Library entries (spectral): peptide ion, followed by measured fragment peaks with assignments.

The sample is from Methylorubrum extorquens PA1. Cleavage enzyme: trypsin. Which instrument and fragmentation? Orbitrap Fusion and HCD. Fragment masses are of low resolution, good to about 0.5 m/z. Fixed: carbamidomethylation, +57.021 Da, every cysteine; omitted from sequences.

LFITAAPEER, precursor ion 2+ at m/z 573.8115
120.23[25] <imm F>;127.28[7];129.24[16];136.17[7]
141.20[13];147.09[8];175.13[8] <y1>;183.10[10]
187.21[12];199.16[7];200.14[14];215.06[11]
233.13[88] <a2>;234.21[8];244.13[7];261.05[100] <b2>
262.05[7];267.99[8];275.19[7];276.28[8]
286.25[8] <y2-H2O>;304.13[14] <y2>;319.16[6];344.02[8]
363.62[7];374.01[7];402.04[6];415.14[8] <y3-H2O>
457.26[6] <b4-H2O>;474.57[6];500.08[8];504.74[10]
513.55[10];520.90[14];529.12[7];530.29[51] <y4>
531.38[22] <y4 isotope>;556.47[8];576.70[10];588.42[7]
591.67[10];601.31[31] <y5>;602.22[8] <y5 isotope>;617.76[7]
619.82[7];635.76[7];637.31[6];669.14[6]
672.48[61] <y6>;673.50[9] <y6 isotope>;682.44[8];687.01[10]
700.82[6];701.74[17];705.60[6];730.01[13]
745.67[6];753.91[6];773.38[91] <y7>;774.40[21] <y7 isotope>
886.59[40] <y8>;887.66[12] <y8 isotope>;912.17[6];1004.62[6]
Est. probability: 99%

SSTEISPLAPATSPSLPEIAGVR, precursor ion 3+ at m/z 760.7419
120.12[10];169.19[9];171.03[8];175.19[14] <y1>
185.06[10];211.30[12];213.08[9];252.09[10]
254.05[10];270.06[18];280.08[21];282.22[16]
298.44[13];323.23[9];339.29[8];357.21[11]
367.13[10];369.20[32];371.28[36] <y7^2+>;387.19[21] <b4-H2O>
405.16[12] <b4>;440.20[11];482.08[9];515.38[23] <y5>
519.54[21];520.36[16];549.27[8];571.34[12]
586.68[9];592.30[8];620.19[15];644.41[11] <y6>
654.41[8];686.46[11];689.03[35] <y14-H2O^2+>;698.07[38] <y14^2+>
715.44[9];724.53[11] <y15-H2O^2+ or y7-NH3>;730.55[8];733.39[9] <y15^2+>
741.48[100] <y7>;742.32[34] <y7 isotope>;773.38[9];815.44[9] <b8>
816.58[9];841.37[14];850.81[8];854.60[9] <y8>
858.62[16];868.64[19];873.42[16];886.54[14] <b9>
908.01[16];916.28[9];935.41[8];941.69[12] <y9>
1009.61[9];1038.65[44] <y10>;1039.75[46];1125.73[19] <y11>
1242.70[9] <b13>;1290.19[10];1394.78[9] <y14>;1395.85[14]
Est. probability: 99%